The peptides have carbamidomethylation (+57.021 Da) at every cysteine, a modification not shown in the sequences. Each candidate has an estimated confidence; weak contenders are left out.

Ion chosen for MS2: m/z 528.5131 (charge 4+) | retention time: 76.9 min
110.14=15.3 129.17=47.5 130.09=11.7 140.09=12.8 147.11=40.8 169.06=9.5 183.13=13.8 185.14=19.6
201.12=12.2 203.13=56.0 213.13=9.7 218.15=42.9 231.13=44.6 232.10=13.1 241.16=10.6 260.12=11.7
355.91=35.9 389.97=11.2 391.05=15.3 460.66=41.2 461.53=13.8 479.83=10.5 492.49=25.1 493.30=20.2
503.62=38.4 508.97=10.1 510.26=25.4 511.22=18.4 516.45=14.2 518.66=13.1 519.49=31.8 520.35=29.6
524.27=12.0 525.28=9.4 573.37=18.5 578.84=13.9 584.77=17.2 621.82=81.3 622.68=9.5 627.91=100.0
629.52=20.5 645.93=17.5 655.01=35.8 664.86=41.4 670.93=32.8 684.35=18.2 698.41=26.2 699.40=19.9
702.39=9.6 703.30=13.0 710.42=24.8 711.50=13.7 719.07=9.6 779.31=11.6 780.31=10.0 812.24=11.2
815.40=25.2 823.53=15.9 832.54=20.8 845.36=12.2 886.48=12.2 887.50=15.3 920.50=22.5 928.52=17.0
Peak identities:
y16+++: 627.91
a2: 203.13
y1-H2O: 129.17
b2: 231.13
y2: 218.15
y1: 147.11
y13+++: 503.62
y6++: 355.91
y11++: 655.01
y17+++: 670.93
y6: 710.42
y8: 920.50
y5: 573.37
y7: 823.53
imm(H): 110.14
y6 iso1: 711.50
y2-NH3: 201.12
precursor-H2O++++: 524.27
y14++: 812.24
b2-H2O: 213.13
y12++: 719.07
Ranking:
1. TEEEDAKCVEPLHILEAK: 99%
Mods: only the fixed ones
Formula: C90H147N23O33S
Calculated mass: 2110.0252 Da
Mass error: -0.9 ppm
Share of listed intensity explained: 44%
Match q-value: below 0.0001
Protein match: Potassium channel tetramerisation domain containing 14 (Kctd14, A0A0U1RNG7)
Location: 213-230
Organism: Mus musculus
Measured neutral mass: 2110.023 Da
Order taken from the database: C8-E10, I14-E16

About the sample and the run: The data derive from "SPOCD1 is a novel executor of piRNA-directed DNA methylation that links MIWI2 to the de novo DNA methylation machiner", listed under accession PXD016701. Source species: Mus musculus. Sample details: material: foetal testis; time: embryonic day 16.5; genotype: Spocd1 HA-tagged (Spocd1HA/+); treatment: benzonase; extract: anti-HA immunoprecipitation. Digestion: trypsin. Tandem mass spectra were obtained on Orbitrap Fusion Lumos by means of HCD fragmentation. MS2 resolution: low (0.5 m/z tolerance).